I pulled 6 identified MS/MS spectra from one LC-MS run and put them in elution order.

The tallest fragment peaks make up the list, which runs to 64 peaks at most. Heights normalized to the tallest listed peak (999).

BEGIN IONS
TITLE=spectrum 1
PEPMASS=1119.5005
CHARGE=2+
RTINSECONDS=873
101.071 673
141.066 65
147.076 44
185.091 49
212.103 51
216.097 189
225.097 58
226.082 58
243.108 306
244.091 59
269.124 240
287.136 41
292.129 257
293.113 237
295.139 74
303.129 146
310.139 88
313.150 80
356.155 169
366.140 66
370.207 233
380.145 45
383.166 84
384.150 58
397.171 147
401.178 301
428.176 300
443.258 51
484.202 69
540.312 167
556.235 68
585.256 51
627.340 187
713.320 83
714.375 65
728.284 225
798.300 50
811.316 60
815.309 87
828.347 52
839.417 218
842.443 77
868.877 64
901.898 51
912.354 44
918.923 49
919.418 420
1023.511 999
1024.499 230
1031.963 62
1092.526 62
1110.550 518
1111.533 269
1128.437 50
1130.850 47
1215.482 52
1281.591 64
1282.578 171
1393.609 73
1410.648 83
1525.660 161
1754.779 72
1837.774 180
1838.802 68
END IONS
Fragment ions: 310.14 [y(2)] | 397.17 [y(3)] | 484.20 [y(4)] | 839.42 [y(8)] | 1023.51 [y(10)] | 1110.55 [y(11)] | 1282.58 [y(13)] | 1410.65 [y(14)] | 1525.66 [y(15)] | 919.42 [y(18)++] | 287.14 [b(3)] | 401.18 [b(4)] | 585.26 [b(6)] | 713.32 [b(7)] | 828.35 [b(8)] | 1128.44 [b(11)] | 1215.48 [b(12)] | 1754.78 [b(18)] | 292.13 [y(2)-H2O] | 293.11 [y(2)-NH3] | 380.15 [y(3)-NH3] | 1092.53 [y(11)-H2O] | 1393.61 [y(14)-NH3] | 1031.96 [y(20)-NH3++] | 141.07 [b(2)-H2O] | 269.12 [b(3)-H2O] | 383.17 [b(4)-H2O] | 384.15 [b(4)-NH3] | 811.32 [b(8)-NH3] | 185.09 [int PS] | 212.10 [int NP] | 216.10 [int SQ] | 243.11 [int QN] | 244.09 [int QD] | 295.14 [int PSQ-H2O] | 303.13 [int SSQ] | 313.15 [int PSQ] | 370.21 [int PSGK] | 428.18 [int PSQD] | 540.31 [int PSGKGI] | 556.24 [int PSQDQ] | 101.07 [immonium Q]
Matches:
  GTQNPSQDQGN(+0.98)SPSGKGISSQY | 95%
Species: Homo sapiens

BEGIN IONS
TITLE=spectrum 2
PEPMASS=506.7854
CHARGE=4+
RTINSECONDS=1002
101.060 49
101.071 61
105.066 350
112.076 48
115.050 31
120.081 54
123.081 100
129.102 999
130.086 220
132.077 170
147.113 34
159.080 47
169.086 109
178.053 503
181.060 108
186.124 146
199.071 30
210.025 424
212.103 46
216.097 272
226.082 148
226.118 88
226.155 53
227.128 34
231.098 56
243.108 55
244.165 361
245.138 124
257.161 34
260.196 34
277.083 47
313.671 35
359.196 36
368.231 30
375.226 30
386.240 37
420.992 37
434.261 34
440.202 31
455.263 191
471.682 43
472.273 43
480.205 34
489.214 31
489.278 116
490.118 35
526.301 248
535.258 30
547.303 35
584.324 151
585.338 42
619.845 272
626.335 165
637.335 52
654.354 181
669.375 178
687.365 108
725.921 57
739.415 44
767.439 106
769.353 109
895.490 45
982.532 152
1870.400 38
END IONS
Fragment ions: 147.11 [y(1)] | 244.17 [y(2)] | 455.26 [y(4)] | 526.30 [y(5)] | 654.35 [y(6)] | 767.44 [y(7)] | 895.49 [y(8)] | 982.53 [y(9)] | 584.32 [y(11)++] | 619.85 [y(12)++] | 669.38 [y(13)++] | 725.92 [y(14)++] | 216.10 [b(2)] | 687.37 [b(6)] | 129.10 [y(1)-H2O] | 130.09 [y(1)-NH3] | 226.16 [y(2)-H2O] | 637.34 [y(6)-NH3] | 547.30 [y(10)-NH3++] | 199.07 [b(2)-NH3] | 257.16 [int AGK] | 472.27 [int TEKL] | 101.07 [immonium Q]
Matches:
  SQTEKLVAGKSQIQAPNPK | 99%
Species: Homo sapiens

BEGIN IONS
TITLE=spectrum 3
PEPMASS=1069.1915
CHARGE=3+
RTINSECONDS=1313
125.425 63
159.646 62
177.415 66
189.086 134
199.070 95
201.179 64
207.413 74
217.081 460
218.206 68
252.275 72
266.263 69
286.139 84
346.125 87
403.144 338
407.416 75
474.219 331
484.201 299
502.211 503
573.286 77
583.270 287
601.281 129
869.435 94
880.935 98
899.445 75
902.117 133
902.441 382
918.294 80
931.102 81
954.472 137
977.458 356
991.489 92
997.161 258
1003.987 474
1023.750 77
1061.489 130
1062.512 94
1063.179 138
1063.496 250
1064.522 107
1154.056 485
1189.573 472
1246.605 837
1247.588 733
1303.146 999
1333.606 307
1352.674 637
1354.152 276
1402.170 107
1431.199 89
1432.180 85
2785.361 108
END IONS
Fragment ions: 977.46 [y(10)] | 1003.99 [y(20)++] | 1061.49 [y(21)++] | 1154.06 [y(23)++] | 1189.57 [y(24)++] | 1246.61 [y(25)++] | 1303.15 [y(26)++] | 1352.67 [y(27)++] | 997.16 [y(30)+++] | 217.08 [b(2)] | 346.13 [b(3)] | 403.14 [b(4)] | 502.21 [b(5)] | 601.28 [b(6)] | 899.45 [b(9)] | 1064.52 [b(21)++] | 2785.36 [y(28)-H2O] | 199.07 [b(2)-H2O] | 484.20 [b(5)-H2O] | 583.27 [b(6)-H2O] | 189.09 [a(2)] | 474.22 [a(5)] | 573.29 [a(6)] | 1063.18 [p-H2O+++] | 1063.50 [p-NH3+++] | 286.14 [int EGV]
Matches:
  SEEGVVINAGKDSTSRELPSATPNTAGSSSTR | 90%
Species: Homo sapiens

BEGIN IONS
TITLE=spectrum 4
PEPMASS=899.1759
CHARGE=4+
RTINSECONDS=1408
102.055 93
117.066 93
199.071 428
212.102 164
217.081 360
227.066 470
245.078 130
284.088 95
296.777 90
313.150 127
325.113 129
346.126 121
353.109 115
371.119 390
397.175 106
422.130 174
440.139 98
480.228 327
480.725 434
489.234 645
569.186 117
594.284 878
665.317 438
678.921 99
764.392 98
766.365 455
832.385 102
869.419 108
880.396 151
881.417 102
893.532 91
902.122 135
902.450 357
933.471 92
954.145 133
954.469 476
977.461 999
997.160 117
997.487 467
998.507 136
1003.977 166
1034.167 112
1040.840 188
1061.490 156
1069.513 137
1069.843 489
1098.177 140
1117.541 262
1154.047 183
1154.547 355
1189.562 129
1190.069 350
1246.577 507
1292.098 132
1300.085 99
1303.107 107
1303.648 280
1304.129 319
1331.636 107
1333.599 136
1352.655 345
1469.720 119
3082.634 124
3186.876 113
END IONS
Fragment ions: 594.28 [y(6)] | 665.32 [y(7)] | 766.37 [y(8)] | 880.40 [y(9)] | 977.46 [y(10)] | 489.23 [y(10)++] | 1333.60 [y(14)] | 1003.98 [y(20)++] | 1061.49 [y(21)++] | 1154.05 [y(23)++] | 1189.56 [y(24)++] | 1246.58 [y(25)++] | 1352.66 [y(27)++] | 902.12 [y(27)+++] | 954.15 [y(29)+++] | 997.16 [y(30)+++] | 1098.18 [y(33)+++] | 245.08 [b(2)] | 480.23 [y(10)-H2O++] | 480.73 [y(10)-NH3++] | 227.07 [b(2)-H2O] | 284.09 [b(3)-H2O] | 371.12 [b(4)-H2O] | 1300.09 [b(26)-H2O++] | 102.06 [a(1)] | 217.08 [a(2)] | 212.10 [int PN] | 313.15 [int TPN] | 902.45 [y(27)+++ isotope] | 1154.55 [y(23)++ isotope] | 1190.07 [y(24)++ isotope]
Matches:
  EDGSSEEGVVINAGKDSTSRELPSATPNTAGSSSTR | 90%
Species: Homo sapiens

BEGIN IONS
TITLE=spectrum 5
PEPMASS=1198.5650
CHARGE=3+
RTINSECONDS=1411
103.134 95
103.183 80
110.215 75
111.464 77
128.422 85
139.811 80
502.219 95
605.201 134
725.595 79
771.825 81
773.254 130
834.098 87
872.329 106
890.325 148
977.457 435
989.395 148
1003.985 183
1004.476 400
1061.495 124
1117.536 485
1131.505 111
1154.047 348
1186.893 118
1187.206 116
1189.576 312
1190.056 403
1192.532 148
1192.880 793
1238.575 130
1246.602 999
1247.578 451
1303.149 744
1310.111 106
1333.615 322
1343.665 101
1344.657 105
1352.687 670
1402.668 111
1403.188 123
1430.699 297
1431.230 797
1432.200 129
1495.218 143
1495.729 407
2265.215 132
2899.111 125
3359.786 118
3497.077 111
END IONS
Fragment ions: 977.46 [y(10)] | 1333.62 [y(14)] | 1003.99 [y(20)++] | 1061.50 [y(21)++] | 1154.05 [y(23)++] | 1189.58 [y(24)++] | 1246.60 [y(25)++] | 1303.15 [y(26)++] | 1352.69 [y(27)++] | 1430.70 [y(29)++] | 1495.22 [y(30)++] | 605.20 [b(6)] | 890.33 [b(9)] | 989.40 [b(10)] | 1343.67 [y(27)-H2O++] | 773.25 [b(8)-H2O] | 872.33 [b(9)-H2O] | 1192.53 [p-H2O+++] | 1192.88 [p-NH3+++] | 1495.73 [y(30)++ isotope]
Matches:
  EDGSSEEGVVINAGKDSTSRELPSATPNTAGSSSTR | 90%
Species: Homo sapiens

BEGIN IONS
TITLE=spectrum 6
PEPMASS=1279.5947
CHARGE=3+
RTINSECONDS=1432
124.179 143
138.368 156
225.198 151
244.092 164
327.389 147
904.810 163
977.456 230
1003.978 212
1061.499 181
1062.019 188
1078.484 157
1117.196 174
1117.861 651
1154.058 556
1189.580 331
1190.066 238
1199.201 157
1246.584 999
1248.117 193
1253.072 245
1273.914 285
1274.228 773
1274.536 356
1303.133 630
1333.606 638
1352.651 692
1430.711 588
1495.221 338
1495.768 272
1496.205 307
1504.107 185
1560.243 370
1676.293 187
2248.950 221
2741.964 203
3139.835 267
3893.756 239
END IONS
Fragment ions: 977.46 [y(10)] | 1078.48 [y(11)] | 1333.61 [y(14)] | 1003.98 [y(20)++] | 1061.50 [y(21)++] | 1154.06 [y(23)++] | 1189.58 [y(24)++] | 1246.58 [y(25)++] | 1303.13 [y(26)++] | 1352.65 [y(27)++] | 1430.71 [y(29)++] | 1495.22 [y(30)++] | 244.09 [b(2)] | 1273.91 [p-NH3+++]
Matches:
  NEEDGSSEEGVVINAGKDSTSRELPSATPNTAGSSSTR | 90%
Species: Homo sapiens

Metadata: The sample under study is from Homo sapiens. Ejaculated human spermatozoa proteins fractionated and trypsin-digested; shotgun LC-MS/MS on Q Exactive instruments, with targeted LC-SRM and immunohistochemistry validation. Sample details: material: ejaculated spermatozoa. The fragmentation method was HCD.